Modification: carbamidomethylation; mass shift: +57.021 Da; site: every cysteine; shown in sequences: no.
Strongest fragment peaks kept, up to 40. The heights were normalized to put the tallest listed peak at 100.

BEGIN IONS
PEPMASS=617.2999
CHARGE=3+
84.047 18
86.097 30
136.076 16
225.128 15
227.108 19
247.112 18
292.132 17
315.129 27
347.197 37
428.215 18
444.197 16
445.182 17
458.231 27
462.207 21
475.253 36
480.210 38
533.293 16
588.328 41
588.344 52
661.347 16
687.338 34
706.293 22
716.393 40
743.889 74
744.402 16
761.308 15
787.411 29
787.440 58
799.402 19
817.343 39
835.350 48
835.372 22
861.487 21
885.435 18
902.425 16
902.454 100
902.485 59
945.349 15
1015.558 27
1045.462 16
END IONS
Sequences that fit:
- QYTSPEEIDAQLQAEK - secure, 99%
Modifications: none | Precursor mass error: +2.0 ppm | Intensity explained: 57% | Backbone bonds with an ion: 10 of 15 | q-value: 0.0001 | Taxon: Homo sapiens | Measured neutral mass: 1848.878 Da
Explained peaks: 86.097 -> L/I immonium, 136.076 -> Y immonium, 292.132 -> b2+, 315.129 -> int. DAQ, 347.197 -> y3+, 428.215 -> int. IDAQ, 458.231 -> y4-NH3+, 462.207 -> b4-H2O+, 475.253 -> y4+, 480.210 -> b4+, 588.328 -> y5+, 706.293 -> b6+, 716.393 -> y6+, 787.440 -> y7+, 817.343 -> b7-H2O+, 835.350 -> b7+, 885.435 -> y8-NH3+, 902.454 -> y8+, 1015.558 -> y9+, 1045.462 -> b9-H2O+

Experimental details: The material is from Homo sapiens. The protease here was trypsin. Measurements were performed with TripleTOF 5600 as the instrument.